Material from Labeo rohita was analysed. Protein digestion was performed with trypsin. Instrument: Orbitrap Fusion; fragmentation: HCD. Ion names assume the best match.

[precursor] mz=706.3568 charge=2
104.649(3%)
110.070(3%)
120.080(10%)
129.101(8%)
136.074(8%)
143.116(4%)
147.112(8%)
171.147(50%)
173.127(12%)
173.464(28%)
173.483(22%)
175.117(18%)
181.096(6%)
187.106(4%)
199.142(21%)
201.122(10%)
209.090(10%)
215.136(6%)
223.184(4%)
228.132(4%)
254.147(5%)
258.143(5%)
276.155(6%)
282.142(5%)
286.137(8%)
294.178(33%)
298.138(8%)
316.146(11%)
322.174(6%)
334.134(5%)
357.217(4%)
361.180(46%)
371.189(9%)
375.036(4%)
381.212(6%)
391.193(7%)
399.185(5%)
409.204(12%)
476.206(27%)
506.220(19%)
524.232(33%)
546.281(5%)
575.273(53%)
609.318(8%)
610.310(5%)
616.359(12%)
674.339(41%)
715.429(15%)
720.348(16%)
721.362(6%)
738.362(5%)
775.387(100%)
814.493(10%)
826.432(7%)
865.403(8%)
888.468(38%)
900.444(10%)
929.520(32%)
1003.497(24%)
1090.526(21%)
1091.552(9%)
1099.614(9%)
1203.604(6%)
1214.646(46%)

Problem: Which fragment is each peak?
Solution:
- y1, 175.12
- y3, 361.18
- y4, 476.21
- y5, 575.27
- y6, 674.34
- y7, 775.39
- y8, 888.47
- y9, 1003.50
- y10, 1090.53
- y11, 1203.60
- b2, 209.09
- b3, 322.17
- b4, 409.20
- b5, 524.23
- b7, 738.36
- b4-H2O, 391.19
- b5-H2O, 506.22
- b7-H2O, 720.35
- a2, 181.10
- a3, 294.18
- a4, 381.21
- VV-CO internal, 171.15
- LS-CO internal, 173.13
- VV internal, 199.14
- LS internal, 201.12
- IT internal, 215.14
- LSD-H2O internal, 298.14
- LSD internal, 316.15
- VVDG internal, 371.19

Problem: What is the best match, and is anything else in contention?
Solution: (-17.03)-QPLSDITVVDGER
Confidence: confident, 99%

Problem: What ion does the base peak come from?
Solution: The signal at m/z 775.387 is annotated y7: the last 7 residues (TVVDGER), charge 1+.

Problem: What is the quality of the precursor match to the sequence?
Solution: 0.0 ppm, based on a calculated m/z of 706.3568.

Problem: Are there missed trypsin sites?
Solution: Missed cleavages: none.